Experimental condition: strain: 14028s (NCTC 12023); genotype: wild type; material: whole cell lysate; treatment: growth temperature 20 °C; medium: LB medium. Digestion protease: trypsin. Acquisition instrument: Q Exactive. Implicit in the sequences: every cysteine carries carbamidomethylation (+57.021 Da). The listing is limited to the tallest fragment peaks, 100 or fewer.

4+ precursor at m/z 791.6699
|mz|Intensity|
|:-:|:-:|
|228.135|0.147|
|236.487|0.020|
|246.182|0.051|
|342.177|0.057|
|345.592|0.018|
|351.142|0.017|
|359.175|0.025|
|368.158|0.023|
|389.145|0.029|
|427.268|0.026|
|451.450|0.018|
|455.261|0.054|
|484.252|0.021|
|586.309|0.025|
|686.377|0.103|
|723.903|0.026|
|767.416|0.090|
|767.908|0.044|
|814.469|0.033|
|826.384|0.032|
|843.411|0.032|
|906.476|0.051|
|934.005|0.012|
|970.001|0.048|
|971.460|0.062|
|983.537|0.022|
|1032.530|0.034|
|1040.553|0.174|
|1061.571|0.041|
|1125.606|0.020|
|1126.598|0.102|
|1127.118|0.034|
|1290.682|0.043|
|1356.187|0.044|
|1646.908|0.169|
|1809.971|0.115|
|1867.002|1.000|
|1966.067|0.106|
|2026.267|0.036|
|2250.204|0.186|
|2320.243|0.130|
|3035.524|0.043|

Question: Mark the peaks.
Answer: 228.135 = b2+, 246.182 = y2+, 342.177 = b3+, 359.175 = int. NLM, 427.268 = a4+, 455.261 = b4+, 586.309 = b5+, 686.377 = y6+, 723.903 = y12++, 767.416 = y13++, 814.469 = y7+, 826.384 = b7-NH3+, 843.411 = b7+, 934.005 = y16++, 971.460 = b9+, 983.537 = y17++, 1040.553 = y18++, 1125.606 = y20++, 1646.908 = y14+, 1809.971 = y15+, 1867.002 = y16+, 1966.067 = y17+, 2250.204 = y20+

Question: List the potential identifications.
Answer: NINLMEQAGLNVGYLSYNVQKKPLDDVK, probability 99%

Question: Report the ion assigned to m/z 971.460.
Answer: m/z 971.460, ion b9+, the first 9 residues (NINLMEQAG), charge 1+.

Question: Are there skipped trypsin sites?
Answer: missed=1; after K21.